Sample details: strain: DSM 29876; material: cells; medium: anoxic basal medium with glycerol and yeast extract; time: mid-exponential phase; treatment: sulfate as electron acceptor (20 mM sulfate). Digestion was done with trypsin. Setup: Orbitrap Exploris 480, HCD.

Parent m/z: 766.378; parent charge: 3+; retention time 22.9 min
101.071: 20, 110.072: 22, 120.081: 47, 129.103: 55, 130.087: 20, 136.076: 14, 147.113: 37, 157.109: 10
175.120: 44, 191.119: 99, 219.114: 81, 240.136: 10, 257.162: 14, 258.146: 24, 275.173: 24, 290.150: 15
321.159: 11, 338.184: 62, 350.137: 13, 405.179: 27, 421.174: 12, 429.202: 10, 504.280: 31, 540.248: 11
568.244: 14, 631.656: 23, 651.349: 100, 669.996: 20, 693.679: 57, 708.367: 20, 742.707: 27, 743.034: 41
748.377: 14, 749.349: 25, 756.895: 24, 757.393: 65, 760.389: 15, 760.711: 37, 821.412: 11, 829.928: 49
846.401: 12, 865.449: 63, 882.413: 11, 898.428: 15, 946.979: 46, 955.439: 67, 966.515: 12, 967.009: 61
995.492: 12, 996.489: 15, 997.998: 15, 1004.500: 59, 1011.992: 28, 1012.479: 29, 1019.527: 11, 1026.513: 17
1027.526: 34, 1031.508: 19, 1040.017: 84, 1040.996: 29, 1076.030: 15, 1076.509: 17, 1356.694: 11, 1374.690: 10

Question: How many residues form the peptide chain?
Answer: Number of residues: 20.

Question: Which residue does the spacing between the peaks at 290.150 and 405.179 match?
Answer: The spacing comes out at 115.029. That corresponds to aspartate (D), residue mass 115.027.

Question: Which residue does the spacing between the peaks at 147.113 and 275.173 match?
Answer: The spacing of 128.060 matches glutamine (Q), whose residue mass is 128.059.

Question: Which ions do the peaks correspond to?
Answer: {"y1 +K": 147.113, "y2 +Q": 275.173, "y12(2+)": 708.367, "y14(2+) +KD": 829.928, "y15(2+) +A": 865.449, "y16(2+) +Y": 946.979, "y17(2+) +D": 1004.500, "y17(3+)": 669.996, "y18(2+) +A": 1040.017, "y18(3+)": 693.679, "y19(3+) +F": 742.707, "b2 +AF": 219.114, "b3 +A": 290.150, "b4 +D": 405.179, "b5 +Y": 568.244, "b8 +AKD": 882.413, "b9 +L": 995.492, "b16(2+)": 898.428, "b17(2+) +N": 955.439, "b18(2+) +I": 1011.992, "b19(2+) +Q": 1076.030, "y1-18": 129.103, "y1-17": 130.087, "y2-18": 257.162, "y2-17": 258.146, "y14-17(2+)": 821.412, "y18-17(2+)": 1031.508, "b7-18": 749.349, "a2": 191.119, "a5": 540.248, "p-18(3+)": 760.389, "p-17(3+)": 760.711, "ADY internal": 350.137, "ADYA internal": 421.174, "Q immonium": 101.071, "F immonium": 120.081, "Y immonium": 136.076}

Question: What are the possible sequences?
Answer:
1. AFADYAKDLNQASRDENIQK, probability 99%